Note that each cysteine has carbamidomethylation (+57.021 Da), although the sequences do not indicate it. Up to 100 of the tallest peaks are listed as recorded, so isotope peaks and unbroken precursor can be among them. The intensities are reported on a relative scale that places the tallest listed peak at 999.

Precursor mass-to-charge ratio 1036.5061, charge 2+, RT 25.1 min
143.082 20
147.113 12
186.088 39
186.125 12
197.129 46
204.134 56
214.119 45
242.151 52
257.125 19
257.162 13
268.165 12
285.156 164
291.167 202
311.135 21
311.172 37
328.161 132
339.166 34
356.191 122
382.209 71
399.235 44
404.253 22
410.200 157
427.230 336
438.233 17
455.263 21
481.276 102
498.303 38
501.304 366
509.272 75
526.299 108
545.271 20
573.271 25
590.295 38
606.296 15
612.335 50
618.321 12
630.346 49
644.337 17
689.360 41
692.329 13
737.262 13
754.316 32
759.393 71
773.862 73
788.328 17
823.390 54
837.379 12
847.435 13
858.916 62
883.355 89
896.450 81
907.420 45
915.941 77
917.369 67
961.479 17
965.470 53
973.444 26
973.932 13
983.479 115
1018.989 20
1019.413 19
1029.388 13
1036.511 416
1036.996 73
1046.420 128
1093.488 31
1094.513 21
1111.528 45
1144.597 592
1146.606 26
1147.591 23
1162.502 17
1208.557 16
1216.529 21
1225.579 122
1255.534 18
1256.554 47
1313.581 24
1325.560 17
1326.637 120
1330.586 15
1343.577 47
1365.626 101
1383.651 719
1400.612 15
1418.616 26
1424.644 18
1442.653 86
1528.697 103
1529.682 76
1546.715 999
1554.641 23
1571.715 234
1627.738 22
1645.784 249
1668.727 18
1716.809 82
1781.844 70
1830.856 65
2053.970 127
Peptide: AAVNAVYGTNQSHEEPISGK
Assignment confidence: 99%
Alternatives: n/a
Chemical formula: C88H138N26O32
Monoisotopic mass: 2070.9970 Da
Error: +0.3 ppm
Bonds covered: 18 of 19
From protein: Uncharacterized protein (SMACR_05340, A0A8S8ZSR6)
Position in protein: 32-51
Species: Sordaria macrospora
Observed mass: 2070.998 Da
Peak labels:
  1546.72 y14
  1383.65 y13
  1036.51 prec^2
  501.30 y5
  427.23 b5
  1645.78 y15
  1571.72 b15
  291.17 y3
  285.16 internal-AVN
  410.20 b5-NH3
  1225.58 y11
  356.19 b4
  1326.64 y12
  983.48 y9
  526.30 b6
  1528.70 y14-H2O
  1365.63 y13-H2O
  1442.65 b14
  1716.81 y16
  896.45 y8
  915.94 y17^2
  509.27 b6-NH3
  773.86 y14^2
  759.39 y7
  1781.84 b17
  1830.86 y17
  858.92 y16^2
  204.13 y2
  823.39 y15^2
  965.47 y18^2
  242.15 b3
  612.34 y6-H2O
  630.35 y6
  1111.53 y10
  214.12 internal-VN
  907.42 y17-NH3^2
  399.24 a5
  689.36 b7
  186.09 internal-NA
  498.30 a6
  339.17 b4-NH3
  404.25 y4
  1094.51 y10-NH3
  143.08 b2
  1424.64 b14-H2O
  961.48 b10
  1208.56 y11-NH3
  692.33 y13^2
  847.44 b9
  147.11 y1
  186.13 y2-H2O

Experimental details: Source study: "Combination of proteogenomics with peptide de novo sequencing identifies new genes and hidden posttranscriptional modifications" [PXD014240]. The sample material stems from Sordaria macrospora. Recorded for this sample: strain: R19027 (wild type); genotype: wild type; genome: PRJNA391581; material: mycelium; time: 7 days; medium: BMM liquid medium; method: trypsin digestion, pH 8. Protease for the digest: trypsin.